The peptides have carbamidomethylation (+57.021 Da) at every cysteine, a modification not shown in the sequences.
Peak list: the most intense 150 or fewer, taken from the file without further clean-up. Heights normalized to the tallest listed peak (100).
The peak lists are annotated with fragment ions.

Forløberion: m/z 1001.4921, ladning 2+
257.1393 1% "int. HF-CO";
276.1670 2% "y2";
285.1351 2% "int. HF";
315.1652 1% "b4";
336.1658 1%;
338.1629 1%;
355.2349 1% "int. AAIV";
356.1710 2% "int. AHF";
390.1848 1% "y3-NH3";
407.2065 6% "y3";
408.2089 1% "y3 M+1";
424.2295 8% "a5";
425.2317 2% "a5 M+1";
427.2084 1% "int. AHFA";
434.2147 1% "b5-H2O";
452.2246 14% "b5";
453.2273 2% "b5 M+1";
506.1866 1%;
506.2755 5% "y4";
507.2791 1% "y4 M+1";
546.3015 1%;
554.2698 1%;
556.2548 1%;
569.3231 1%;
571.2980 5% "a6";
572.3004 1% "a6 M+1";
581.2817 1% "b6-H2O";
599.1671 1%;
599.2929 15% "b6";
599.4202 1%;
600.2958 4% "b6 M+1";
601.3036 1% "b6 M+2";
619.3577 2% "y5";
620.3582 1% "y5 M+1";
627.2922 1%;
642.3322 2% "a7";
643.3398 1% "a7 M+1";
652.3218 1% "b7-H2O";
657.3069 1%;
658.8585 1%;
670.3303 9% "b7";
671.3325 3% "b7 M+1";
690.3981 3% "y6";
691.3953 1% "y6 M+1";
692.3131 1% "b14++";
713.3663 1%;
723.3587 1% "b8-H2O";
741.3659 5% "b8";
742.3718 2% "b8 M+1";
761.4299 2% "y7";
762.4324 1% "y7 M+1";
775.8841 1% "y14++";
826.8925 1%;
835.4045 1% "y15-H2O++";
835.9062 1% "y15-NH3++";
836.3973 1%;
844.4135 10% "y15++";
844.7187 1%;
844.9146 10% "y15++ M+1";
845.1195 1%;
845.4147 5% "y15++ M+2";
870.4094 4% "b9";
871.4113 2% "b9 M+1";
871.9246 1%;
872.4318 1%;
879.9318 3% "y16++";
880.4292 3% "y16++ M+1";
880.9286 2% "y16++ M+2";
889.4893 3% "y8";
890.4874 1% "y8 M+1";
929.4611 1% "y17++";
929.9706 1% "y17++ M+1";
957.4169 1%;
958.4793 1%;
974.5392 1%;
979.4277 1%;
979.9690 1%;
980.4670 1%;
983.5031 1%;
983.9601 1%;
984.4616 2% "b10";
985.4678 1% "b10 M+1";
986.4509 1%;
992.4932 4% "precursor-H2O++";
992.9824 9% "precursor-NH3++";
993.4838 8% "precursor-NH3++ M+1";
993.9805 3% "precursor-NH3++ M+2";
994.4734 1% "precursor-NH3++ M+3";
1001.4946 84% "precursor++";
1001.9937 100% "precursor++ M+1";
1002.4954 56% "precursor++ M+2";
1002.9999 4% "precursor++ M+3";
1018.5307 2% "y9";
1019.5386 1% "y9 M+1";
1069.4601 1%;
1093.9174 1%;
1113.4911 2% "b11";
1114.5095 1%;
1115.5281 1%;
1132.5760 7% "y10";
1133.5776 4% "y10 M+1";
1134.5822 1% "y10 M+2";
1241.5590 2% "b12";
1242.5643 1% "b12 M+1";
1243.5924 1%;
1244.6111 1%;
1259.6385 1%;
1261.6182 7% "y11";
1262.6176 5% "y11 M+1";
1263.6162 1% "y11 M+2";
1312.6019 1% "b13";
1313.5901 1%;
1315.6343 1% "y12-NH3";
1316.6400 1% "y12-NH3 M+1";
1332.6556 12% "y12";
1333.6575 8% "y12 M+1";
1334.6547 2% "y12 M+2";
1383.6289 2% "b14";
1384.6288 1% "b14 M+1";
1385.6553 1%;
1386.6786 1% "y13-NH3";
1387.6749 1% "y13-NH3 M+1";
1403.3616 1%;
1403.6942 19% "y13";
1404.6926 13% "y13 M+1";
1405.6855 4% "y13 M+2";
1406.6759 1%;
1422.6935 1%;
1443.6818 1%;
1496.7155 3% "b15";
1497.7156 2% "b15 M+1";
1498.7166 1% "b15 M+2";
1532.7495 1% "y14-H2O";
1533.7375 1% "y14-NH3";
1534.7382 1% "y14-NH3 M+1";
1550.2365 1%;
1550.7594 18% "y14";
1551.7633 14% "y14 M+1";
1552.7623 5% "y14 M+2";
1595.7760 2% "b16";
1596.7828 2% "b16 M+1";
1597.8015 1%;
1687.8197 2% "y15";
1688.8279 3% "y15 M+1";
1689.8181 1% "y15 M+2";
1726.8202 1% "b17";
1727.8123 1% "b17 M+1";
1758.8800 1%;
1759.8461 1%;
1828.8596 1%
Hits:
1. SGVAHFAAENEQAAIVMTR (99%)
Modifications: none
Monoisotopic mass: 2000.9738 Da
Precursor mass error: -2.1 ppm
Intensity explained: 96%
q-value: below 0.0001
Order not shown by the fragments: S1-G2, T18-R19

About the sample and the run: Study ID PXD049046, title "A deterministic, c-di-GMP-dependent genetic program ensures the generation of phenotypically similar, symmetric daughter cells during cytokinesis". Sample: Myxococcus xanthus. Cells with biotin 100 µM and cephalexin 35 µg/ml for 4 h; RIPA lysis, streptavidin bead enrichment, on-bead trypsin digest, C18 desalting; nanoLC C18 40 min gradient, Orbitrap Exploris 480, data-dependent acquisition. Recorded for this sample: material: cells; treatment: biotin 100 µM and cephalexin 35 µg/ml; time: 4 h; medium: 1% CTT liquid medium; extract: streptavidin enrichment of biotinylated proteins, on-bead tryptic digest. Protein cleavage by trypsin. Instrument: Orbitrap Exploris 480; fragmentation: HCD.